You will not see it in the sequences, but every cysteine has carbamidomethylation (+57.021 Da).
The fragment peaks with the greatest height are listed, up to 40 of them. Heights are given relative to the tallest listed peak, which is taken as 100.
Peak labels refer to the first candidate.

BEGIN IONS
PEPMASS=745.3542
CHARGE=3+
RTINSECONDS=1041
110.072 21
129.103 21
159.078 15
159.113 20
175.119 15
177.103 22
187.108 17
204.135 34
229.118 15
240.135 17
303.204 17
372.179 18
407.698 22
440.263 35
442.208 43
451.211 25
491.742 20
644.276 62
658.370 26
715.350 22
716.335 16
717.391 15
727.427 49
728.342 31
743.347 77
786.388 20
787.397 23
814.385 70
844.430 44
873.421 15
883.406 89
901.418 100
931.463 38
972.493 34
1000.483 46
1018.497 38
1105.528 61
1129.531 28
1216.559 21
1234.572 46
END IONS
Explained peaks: none
ID: none found
Neutral mass: 2233.041 Da

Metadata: The proteins were cleaved with trypsin. Fragmentation: HCD; instrument: Q Exactive HF.